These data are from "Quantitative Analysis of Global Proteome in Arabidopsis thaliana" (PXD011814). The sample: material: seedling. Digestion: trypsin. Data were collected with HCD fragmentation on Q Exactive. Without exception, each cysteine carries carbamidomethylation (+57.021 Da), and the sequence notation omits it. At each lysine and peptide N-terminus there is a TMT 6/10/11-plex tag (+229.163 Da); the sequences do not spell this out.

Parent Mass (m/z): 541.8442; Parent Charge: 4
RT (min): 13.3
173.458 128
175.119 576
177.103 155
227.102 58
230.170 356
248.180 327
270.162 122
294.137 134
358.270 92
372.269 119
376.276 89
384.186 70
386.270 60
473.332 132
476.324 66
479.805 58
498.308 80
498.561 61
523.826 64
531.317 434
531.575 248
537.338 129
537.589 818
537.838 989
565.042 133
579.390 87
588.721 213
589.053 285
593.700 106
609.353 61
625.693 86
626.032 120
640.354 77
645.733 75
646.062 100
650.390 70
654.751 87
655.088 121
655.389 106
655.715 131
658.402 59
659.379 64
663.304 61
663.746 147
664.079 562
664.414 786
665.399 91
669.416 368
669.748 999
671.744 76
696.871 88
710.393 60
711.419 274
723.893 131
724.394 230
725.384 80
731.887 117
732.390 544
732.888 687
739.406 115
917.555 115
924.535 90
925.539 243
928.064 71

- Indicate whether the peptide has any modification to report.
  No reportable modification.

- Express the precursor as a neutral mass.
  2163.348 Da, found by subtracting 1.00728 from the m/z and multiplying the difference by 4.

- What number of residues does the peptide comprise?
  Number of residues: 13.

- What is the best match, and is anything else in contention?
  RKPVEKPVAAPER [probable, 95%]

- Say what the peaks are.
  175.119: y1, 230.170: tag ion, 358.270: a1, 372.269: b2++, 384.186: y3-NH3, 386.270: b1, 537.338: precursor-H2O++++, 537.589: precursor-NH3++++, 537.838: precursor-NH3++++ 13C, 565.042: b9+++, 588.721: b10+++, 589.053: b10+++ 13C, 593.700: y12+++, 664.079: b12+++, 664.414: b12+++ 13C, 711.419: y11++, 739.406: y7